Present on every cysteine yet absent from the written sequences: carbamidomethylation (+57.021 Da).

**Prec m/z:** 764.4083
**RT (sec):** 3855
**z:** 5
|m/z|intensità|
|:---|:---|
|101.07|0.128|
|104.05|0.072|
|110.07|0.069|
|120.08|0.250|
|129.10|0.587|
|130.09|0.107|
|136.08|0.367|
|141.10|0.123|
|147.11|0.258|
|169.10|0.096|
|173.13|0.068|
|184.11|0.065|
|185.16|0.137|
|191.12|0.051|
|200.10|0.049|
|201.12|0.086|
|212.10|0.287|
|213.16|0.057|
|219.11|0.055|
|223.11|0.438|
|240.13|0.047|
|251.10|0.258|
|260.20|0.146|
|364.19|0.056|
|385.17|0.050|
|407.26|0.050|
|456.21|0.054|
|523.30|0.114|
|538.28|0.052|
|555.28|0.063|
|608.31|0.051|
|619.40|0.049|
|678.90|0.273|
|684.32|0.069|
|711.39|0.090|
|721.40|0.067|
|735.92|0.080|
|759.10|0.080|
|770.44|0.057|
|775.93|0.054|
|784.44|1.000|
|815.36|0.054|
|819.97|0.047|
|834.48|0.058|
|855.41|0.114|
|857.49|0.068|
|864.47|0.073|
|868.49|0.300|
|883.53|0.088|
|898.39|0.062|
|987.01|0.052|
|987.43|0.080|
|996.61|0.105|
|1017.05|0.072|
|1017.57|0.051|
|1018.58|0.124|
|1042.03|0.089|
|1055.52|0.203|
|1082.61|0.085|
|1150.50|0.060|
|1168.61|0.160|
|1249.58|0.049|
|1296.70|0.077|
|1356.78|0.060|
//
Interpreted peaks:
- 784.44: y14++
- 129.10: y1-H2O
- 136.08: immonium Y
- 868.49: y16++
- 212.10: int PN
- 678.90: y12++
- 147.11: y1
- 185.16: int VI-CO
- 101.07: immonium Q
- 141.10: a2
- 523.30: y14+++
- 130.09: y1-NH3
- 169.10: b2
- 1042.03: b20++
- 201.12: int VT
- 735.92: y13++
- 104.05: immonium M
- 684.32: b7
- 110.07: immonium H
- 173.13: int VT-CO
- 184.11: int PN-CO
- 555.28: b6
- 898.39: b9-H2O
- 1356.78: y12
- 1150.50: b11
- 213.16: int VI
- 456.21: b5
- 815.36: b8
- 775.93: y14-NH3++
- 385.17: int PSAE
- 1249.58: b12
- 200.10: int AQ
- 819.97: y15++
Best match: APSAEVEMTAYVILAHVTAQPAPNPEDLKRATSIVK, fairly confident, 90%
Elemental formula: C169H277N45O53S
Calculated mass: 3817.0084 Da
Backbone bonds with an ion: 13 of 35
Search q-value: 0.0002
Protein: Alpha-2-macroglobulin (A2M, Q7SIH1)
Neutral mass: 3817.005 Da

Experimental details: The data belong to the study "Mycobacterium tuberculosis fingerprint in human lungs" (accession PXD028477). The study covers Homo sapiens and Mycobacterium tuberculosis H37Rv. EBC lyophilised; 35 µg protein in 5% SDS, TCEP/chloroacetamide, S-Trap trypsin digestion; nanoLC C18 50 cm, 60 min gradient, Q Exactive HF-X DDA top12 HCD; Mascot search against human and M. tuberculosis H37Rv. Recorded for this sample: material: exhaled breath condensate; extract: total protein, trypsin digest. Cleaved with trypsin. Mass spectrometer: Q Exactive HF-X.